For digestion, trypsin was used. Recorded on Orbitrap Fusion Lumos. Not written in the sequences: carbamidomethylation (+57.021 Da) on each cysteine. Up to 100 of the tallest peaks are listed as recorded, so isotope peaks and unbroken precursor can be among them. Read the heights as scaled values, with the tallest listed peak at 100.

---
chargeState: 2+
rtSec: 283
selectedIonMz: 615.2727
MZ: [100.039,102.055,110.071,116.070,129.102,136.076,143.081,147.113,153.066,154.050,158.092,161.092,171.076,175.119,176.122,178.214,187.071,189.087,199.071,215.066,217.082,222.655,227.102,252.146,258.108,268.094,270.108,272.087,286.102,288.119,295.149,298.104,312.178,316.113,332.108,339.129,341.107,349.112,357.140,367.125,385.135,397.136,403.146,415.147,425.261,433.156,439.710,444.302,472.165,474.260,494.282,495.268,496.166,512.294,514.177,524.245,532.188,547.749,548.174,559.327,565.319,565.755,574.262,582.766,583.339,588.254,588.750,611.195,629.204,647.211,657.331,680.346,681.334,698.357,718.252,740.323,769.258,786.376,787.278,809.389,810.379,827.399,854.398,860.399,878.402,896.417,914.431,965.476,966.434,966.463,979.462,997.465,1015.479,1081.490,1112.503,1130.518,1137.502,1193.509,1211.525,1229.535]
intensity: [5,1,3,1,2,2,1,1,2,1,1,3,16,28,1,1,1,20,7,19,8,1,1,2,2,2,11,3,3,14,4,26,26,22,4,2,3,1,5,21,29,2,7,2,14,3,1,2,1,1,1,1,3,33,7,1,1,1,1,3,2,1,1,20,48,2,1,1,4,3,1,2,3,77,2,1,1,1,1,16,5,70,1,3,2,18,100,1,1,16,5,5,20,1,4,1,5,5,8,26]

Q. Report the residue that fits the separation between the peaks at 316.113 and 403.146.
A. Here the gap is 87.033, a match for serine (S) with its residue mass of 87.032.

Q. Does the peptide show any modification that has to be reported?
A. Yes. Reportable: acetylation on the N-terminus.

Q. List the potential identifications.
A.
* (+42.01)-GDTSEDASIHR - 99%

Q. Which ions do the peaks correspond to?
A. {"914.431": "y8", "698.357": "y6", "827.399": "y7", "512.294": "y4", "385.135": "b4-H2O", "175.119": "y1", "312.178": "y2", "1229.535": "prec", "298.104": "b3-H2O", "316.113": "b3", "189.087": "internal TS", "1015.479": "y9", "215.066": "b2", "896.417": "y8-H2O", "809.389": "y7-H2O", "171.076": "internal TS-H2O", "288.119": "a3", "425.261": "y3", "217.082": "internal DT", "199.071": "internal DT-H2O", "403.146": "b4", "514.177": "b5-H2O", "100.039": "b1", "810.379": "y7-NH3", "997.465": "y9-H2O", "629.204": "b6-H2O", "1112.503": "y10-H2O", "332.108": "internal SED", "295.149": "y2-NH3", "161.092": "internal TS-CO", "647.211": "b6", "110.071": "immonium H", "681.334": "y6-NH3", "433.156": "internal DTSE", "680.346": "y6-H2O", "565.319": "y5-H2O", "718.252": "b7", "565.755": "y10(2+)", "158.092": "y1-NH3", "495.268": "y4-NH3", "102.055": "immonium E", "787.278": "b8-H2O", "176.122": "y1 iso1", "532.188": "b5", "187.071": "a2", "494.282": "y4-H2O"}

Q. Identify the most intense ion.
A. m/z: 914.431 | Ion: y8 | Description: the last 8 residues (SEDASIHR), charge 1+

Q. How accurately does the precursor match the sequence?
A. The calculated m/z equals 615.2733; accordingly, the error equals -0.9 ppm.

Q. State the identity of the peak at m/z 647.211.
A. m/z 647.211: b6, the first 6 residues (GDTSED), charge 1+.